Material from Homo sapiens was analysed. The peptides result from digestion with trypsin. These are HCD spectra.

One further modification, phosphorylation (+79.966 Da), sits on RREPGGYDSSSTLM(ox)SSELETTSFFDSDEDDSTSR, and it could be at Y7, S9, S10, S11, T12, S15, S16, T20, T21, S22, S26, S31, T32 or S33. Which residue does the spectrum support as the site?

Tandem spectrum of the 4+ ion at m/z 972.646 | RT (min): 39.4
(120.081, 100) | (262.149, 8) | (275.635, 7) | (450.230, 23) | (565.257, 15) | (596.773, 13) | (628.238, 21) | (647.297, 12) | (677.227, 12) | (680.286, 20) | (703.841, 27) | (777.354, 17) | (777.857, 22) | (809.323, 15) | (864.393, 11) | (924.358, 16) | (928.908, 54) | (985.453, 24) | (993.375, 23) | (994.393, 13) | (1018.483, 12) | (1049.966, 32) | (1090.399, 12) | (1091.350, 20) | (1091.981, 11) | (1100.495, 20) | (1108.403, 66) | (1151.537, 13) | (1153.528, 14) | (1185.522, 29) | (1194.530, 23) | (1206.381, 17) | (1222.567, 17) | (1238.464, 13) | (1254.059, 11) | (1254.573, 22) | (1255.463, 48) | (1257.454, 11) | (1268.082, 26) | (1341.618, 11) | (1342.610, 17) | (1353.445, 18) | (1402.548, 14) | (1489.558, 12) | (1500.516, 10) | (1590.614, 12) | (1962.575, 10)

For y(9)+ at 1091.350, b(22)++ at 1194.530 and b(23)++ at 1268.082, S26 gives a match and placement on S22 gives none. Checked against y(9)+ at 1091.350, b(22)++ at 1194.530 and b(23)++ at 1268.082: S26 fits, no fit for T21. Putting the modification on S26 matches y(4)+ at 450.230, y(6)+ at 680.286 and y(8)+ at 924.358; putting it on S31 does not. S26 carries the modification: RREPGGYDSSSTLM(ox)SSELETTSFFDS(ph)DEDDSTSR.

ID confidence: very strong, 99%
Peak labels: {"Imm-F": 120.081, "y(2)+": 262.149, "y(4)+": 450.230, "y(5)+": 565.257, "b(11)++": 596.773, "y(11)-H3PO4++": 628.238, "b(12)++": 647.297, "y(11)++": 677.227, "y(6)+": 680.286, "b(13)++": 703.841, "b(14)++": 777.354, "b(14)++ M+1": 777.857, "y(7)+": 809.323, "b(16)++": 864.393, "y(8)+": 924.358, "b(17)++": 928.908, "b(18)++": 985.453, "y(9)-H3PO4+": 993.375, "b(9)+": 1018.483, "b(19)++": 1049.966, "y(9)+": 1091.350, "b(20)-NH3++": 1091.981, "b(20)++": 1100.495, "y(10)-H3PO4+": 1108.403, "b(22)-H2O++": 1185.522, "b(22)++": 1194.530, "y(10)+": 1206.381, "y(11)-H3PO4+": 1255.463, "b(23)++": 1268.082, "b(24)++": 1341.618, "y(11)+": 1353.445, "y(12)-H3PO4+": 1402.548, "y(13)-H3PO4+": 1489.558, "y(12)+": 1500.516, "y(14)-H3PO4+": 1590.614}